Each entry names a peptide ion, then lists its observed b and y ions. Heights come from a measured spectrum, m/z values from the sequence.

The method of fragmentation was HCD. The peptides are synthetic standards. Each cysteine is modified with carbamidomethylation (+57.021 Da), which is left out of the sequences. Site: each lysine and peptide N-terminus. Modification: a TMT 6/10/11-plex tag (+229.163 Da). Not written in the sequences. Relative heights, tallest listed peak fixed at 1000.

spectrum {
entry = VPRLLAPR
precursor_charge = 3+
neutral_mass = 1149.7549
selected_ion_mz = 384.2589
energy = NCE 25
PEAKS
175.119: 210 y1;
228.650: 40 y4++;
272.172: 200 y2;
291.700: 700 b3++;
329.239: 410 b1;
343.209: 520 y3;
348.242: 80 b4++;
404.784: 130 b5++;
411.769: 250 y7++;
440.303: 1000 b6++;
456.293: 580 y4;
488.829: 160 b7++;
569.377: 470 y5
}

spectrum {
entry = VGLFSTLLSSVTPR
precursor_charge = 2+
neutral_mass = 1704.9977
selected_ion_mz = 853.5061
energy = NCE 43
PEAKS
175.119: 320 y1;
272.172: 580 y2;
329.239: 580 b1;
373.219: 150 y3;
386.260: 1000 b2;
472.288: 90 y4;
499.344: 800 b3;
559.320: 100 y5;
733.445: 300 b5;
759.436: 150 y7;
834.492: 620 b6;
872.520: 100 y8;
947.576: 520 b7;
973.568: 90 y9;
1147.692: 110 b9;
1207.668: 240 y11;
1320.752: 80 y12;
1333.793: 140 b11;
1377.774: 410 y13
}

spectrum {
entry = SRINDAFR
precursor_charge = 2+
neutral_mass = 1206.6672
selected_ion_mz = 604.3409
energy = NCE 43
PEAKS
175.119: 1000 y1;
317.202: 100 b1;
322.187: 80 y2;
350.719: 40 b4++;
393.224: 610 y3;
408.232: 310 b5++;
443.751: 20 b6++;
473.303: 90 b2;
508.251: 70 y4;
517.285: 20 b7++;
586.387: 30 b3;
622.294: 60 y5;
700.430: 60 b4;
735.378: 60 y6;
815.457: 250 b5;
886.494: 30 b6
}

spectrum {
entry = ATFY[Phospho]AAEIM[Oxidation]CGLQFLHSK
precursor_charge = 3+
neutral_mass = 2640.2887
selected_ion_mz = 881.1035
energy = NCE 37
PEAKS
300.687: 290 y3++;
301.207: 200 b1;
376.276: 880 y1;
402.255: 120 b2;
463.308: 1000 y2;
549.323: 210 b3;
600.367: 990 y3;
713.451: 390 y4;
792.353: 190 b4;
860.519: 260 y5;
863.390: 240 b5;
934.427: 370 b6;
988.578: 190 y6;
1063.470: 650 b7;
1158.683: 60 y8;
1176.554: 290 b8;
1318.714: 100 y9
}

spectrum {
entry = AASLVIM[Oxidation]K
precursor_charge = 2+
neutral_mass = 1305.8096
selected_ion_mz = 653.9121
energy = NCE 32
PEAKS
301.207: 431 b1;
372.244: 400 b2;
376.276: 369 y1;
459.276: 277 b3;
523.311: 246 y2;
572.361: 646 b4;
636.395: 246 y3;
671.429: 1000 b5;
735.464: 231 y4;
784.513: 584 b6;
848.548: 62 y5;
931.548: 77 b7;
935.580: 200 y6;
1006.617: 185 y7
}